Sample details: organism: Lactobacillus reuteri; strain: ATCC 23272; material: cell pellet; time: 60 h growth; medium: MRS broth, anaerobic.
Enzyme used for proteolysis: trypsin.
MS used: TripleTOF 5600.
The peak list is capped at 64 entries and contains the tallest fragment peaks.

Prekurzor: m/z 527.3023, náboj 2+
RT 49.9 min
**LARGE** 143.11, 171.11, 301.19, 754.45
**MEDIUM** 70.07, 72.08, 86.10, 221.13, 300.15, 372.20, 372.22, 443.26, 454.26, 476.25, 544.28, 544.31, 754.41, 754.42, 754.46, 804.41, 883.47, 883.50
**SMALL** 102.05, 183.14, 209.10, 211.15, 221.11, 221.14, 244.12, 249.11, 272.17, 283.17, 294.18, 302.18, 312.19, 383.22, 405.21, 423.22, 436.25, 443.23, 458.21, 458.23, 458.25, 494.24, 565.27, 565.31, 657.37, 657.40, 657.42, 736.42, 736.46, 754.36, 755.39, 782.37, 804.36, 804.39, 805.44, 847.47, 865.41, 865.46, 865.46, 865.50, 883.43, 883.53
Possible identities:
* AVEPLTAAPGK (confident)
Mods: none
Elemental formula: C47H80N12O15
Precursor error: +3.3 ppm
Source protein: Aspartate--tRNA ligase (aspS, A5VJG4)
Protein positions: 562-572
Precursor neutral mass: 1052.590 Da
Ion assignments: 301.19: y3 | 372.22: y4 | 443.26: y5 | 544.31: y6 | 657.40: y7 | 754.45: y8 | 883.50: y9 | 171.11: b2 | 300.15: b3 | 283.17: y3-18 | 736.42: y8-18 | 865.46: y9-18 | 143.11: a2 | 272.17: a3 | 211.15: internal PL | 294.18: internal PLT-18 | 312.19: internal PLT | 454.26: internal PLTAA | 70.07: Imm-P | 72.08: Imm-V | 86.10: Imm-L/I | 102.05: Imm-E